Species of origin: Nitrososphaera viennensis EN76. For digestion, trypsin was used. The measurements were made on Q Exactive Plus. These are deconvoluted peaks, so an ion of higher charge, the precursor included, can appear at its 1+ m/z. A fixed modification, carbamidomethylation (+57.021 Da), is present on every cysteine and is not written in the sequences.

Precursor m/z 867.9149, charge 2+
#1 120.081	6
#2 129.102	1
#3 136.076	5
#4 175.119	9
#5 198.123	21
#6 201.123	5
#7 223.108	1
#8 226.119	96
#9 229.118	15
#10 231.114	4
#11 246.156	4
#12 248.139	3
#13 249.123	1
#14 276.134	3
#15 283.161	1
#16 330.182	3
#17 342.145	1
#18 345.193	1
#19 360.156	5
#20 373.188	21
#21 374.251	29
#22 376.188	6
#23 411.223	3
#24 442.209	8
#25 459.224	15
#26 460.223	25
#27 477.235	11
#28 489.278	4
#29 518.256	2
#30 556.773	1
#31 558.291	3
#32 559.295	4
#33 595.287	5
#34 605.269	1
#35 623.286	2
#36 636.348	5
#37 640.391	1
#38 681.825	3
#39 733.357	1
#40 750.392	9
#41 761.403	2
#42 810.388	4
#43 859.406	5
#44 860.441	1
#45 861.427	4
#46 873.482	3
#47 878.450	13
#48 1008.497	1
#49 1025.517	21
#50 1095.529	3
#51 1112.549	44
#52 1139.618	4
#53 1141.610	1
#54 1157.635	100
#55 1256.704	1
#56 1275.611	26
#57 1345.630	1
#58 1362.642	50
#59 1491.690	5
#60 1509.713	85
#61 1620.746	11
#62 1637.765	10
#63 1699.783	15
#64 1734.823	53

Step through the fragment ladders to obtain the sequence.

Given a precursor m/z of 867.9149 and a charge of 2+, the neutral mass equals 1733.815 Da.

With water plus a proton (19.018) as the starting point, the y ladder from the C-terminus reads:
y1 175.119: +156.101 = R
y2 246.156: +71.037 = A
y3 374.251: +128.095 = K
y4 489.278: +115.027 = D
y5 636.348: +147.070 = F
y6 750.392: +114.044 = N
y7 878.450: +128.058 = Q
y8 1025.517: +147.067 = F
y9 1112.549: +87.032 = S
y10 1275.611: +163.062 = Y
y11 1362.642: +87.031 = S
y12 1509.713: +147.071 = F
y13 1637.765: +128.052 = Q
Last y ion to whole peptide (MH+): 97.06 = P

b ions, from the N-terminus, starting at a proton (1.007):
b2 226.119: +225.112 = a gap consistent with P + Q
b3 373.188: +147.069 = F
b4 460.223: +87.035 = S
b5 623.286: +163.063 = Y

The spectrum is assigned to PQFSYSFQNFDKAR, calculated mass 1733.816 Da.

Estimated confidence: almost certain, 99%
Peak assignments: 175.119 [y1]; 246.156 [y2]; 374.251 [y3]; 489.278 [y4]; 636.348 [y5]; 750.392 [y6]; 878.450 [y7]; 1025.517 [y8]; 1112.549 [y9]; 556.773 [y9^2+]; 1275.611 [y10]; 1362.642 [y11]; 681.825 [y11^2+]; 1509.713 [y12]; 1637.765 [y13]; 226.119 [b2]; 373.188 [b3]; 460.223 [b4]; 623.286 [b5]; 733.357 [y6-17]; 860.441 [y7-18]; 861.427 [y7-17]; 1008.497 [y8-17]; 1095.529 [y9-17]; 1345.630 [y11-17]; 1491.690 [y12-18]; 1620.746 [y13-17]; 810.388 [y13-18^2+]; 442.209 [b4-18]; 605.269 [b5-18]; 198.123 [a2]; 345.193 [a3]; 595.287 [a5]; 859.406 [precursor-17^2+]; 1734.823 [precursor]; 248.139 [int QF-28]; 276.134 [int QF]; 120.081 [immonium F]; 136.076 [immonium Y]